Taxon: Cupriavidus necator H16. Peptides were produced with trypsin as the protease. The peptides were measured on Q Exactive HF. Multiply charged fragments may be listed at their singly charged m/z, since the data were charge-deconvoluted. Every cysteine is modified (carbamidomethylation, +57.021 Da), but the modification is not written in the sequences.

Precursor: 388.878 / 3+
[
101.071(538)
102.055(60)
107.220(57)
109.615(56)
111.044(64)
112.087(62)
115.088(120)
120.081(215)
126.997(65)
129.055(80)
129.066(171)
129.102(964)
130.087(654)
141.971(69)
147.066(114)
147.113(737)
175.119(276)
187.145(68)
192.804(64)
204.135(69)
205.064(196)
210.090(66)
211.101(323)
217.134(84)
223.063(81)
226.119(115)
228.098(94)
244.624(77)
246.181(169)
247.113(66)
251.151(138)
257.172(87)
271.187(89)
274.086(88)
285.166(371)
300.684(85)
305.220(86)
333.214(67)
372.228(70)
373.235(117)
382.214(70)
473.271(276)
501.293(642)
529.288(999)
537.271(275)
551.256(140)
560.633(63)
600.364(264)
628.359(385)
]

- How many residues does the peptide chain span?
  Residues: 11.

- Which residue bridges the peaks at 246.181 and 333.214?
  The distance between the peaks is 87.033, which fits the residue mass of serine (S), 87.032.

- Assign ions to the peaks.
  529.288 b5 | 129.102 y1-H2O | 147.113 y1 | 130.087 y1-NH3 | 501.293 a5 | 101.071 a2 | 628.359 b6 | 285.166 b3 | 473.271 y5-CH4SO | 537.271 y5 | 600.364 a6 | 120.081 imm(F) | 205.064 internal M[+15.9949]G | 129.066 b2 | 246.181 y2 | 257.172 a3 | 372.228 y4-H2O | 333.214 y3 | 247.113 internal VM[+15.9949] | 112.087 imm(R-NH3)

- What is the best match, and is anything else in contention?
  GARPFVM[+15.9949]GSVK - 0.99

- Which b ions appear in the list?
  b2, b3, b5 and b6.

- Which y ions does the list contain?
  y1, y2, y3 and y5.

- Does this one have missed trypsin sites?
  No.

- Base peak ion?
  The annotation at m/z 529.288 is b5, which stands for the first 5 residues (GARPF), charge 1+.